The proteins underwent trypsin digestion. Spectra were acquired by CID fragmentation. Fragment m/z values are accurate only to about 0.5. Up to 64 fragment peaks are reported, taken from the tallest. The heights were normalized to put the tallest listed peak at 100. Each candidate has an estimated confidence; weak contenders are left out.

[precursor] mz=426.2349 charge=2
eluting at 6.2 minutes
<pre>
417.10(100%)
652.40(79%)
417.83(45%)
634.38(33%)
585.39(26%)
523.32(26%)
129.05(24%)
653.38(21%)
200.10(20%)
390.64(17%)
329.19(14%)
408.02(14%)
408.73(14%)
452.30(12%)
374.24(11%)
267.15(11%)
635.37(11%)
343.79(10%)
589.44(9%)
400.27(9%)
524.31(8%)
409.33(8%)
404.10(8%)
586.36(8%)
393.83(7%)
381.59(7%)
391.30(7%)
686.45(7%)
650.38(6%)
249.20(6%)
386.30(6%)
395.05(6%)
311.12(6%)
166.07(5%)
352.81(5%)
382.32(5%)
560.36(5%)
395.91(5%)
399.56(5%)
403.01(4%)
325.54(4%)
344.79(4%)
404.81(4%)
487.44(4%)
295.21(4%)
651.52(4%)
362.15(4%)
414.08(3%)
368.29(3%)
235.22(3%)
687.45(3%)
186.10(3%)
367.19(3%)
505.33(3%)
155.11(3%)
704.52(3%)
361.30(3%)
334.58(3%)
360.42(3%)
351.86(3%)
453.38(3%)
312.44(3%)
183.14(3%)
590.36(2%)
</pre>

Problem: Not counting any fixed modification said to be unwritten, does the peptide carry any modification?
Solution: No.

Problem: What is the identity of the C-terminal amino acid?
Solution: That is phenylalanine (F).

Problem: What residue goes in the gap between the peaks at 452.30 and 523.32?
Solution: Subtraction gives 71.02, which matches the residue mass of alanine (A) (71.04).

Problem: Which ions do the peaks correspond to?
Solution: y1 +F = 166.07, y2 +T = 267.15, y4 +GK = 452.30, y5 +A = 523.32, y6 +E = 652.40, b2 +AK = 200.10, b3 +E = 329.19, b4 +A = 400.27, b6 +GK = 585.39, b7 +T = 686.45, b7^2 = 343.79, y2-H2O = 249.20, y5-H2O = 505.33, y6-H2O = 634.38, b2-NH3 = 183.14, b3-H2O = 311.12, precursor-H2O^2 = 417.10, y4 isotope = 453.38, y5 isotope = 524.31, b6 isotope = 586.36, y6 isotope = 653.38, b7 isotope = 687.45

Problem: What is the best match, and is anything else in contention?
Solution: AKEAGKTF
Certainty: 0.99